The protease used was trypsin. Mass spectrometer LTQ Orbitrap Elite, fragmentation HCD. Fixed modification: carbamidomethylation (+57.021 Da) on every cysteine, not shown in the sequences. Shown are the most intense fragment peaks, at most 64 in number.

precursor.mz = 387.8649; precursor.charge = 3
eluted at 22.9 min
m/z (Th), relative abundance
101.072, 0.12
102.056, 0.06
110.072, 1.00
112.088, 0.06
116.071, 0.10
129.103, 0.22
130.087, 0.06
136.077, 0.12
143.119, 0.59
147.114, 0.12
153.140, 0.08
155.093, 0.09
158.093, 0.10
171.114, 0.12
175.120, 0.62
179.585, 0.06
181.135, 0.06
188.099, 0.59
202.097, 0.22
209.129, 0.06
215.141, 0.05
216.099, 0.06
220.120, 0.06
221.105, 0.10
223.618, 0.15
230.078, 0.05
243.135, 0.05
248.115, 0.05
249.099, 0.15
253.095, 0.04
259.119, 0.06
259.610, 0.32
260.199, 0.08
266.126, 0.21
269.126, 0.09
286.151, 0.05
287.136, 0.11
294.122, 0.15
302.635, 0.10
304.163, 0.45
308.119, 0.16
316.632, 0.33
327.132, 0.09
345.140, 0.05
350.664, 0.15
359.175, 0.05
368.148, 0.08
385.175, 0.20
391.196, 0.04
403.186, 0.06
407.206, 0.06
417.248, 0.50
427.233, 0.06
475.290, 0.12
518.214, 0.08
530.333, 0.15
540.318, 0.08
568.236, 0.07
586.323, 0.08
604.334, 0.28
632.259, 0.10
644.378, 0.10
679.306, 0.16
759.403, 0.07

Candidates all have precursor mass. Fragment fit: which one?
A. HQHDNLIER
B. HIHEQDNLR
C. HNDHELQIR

A, namely HQHDNLIER. Compare the matched b and y ions: 14 for A, 1 for B and 1 for C.

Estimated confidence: confident, 99%
Ions assigned: Q immonium (101.072); E immonium (102.056); H immonium (110.072); R-NH3 immonium (112.088); y1-NH3 (158.093); y1 (175.120); b3^2+ (202.097); y3^2+ (209.129); int(IE-CO) (215.141); int(DN) (230.078); int(IE) (243.135); b2-H2O (248.115); b2-NH3 (249.099); int(HD) (253.095); b4^2+ (259.610); b2 (266.126); y2-H2O (286.151); y2-NH3 (287.136); y2 (304.163); b5-NH3^2+ (308.119); b5^2+ (316.632); b3-H2O (385.175); b3 (403.186); y3 (417.248); b4 (518.214); y4 (530.333); b5 (632.259); y5 (644.378); y6 (759.403)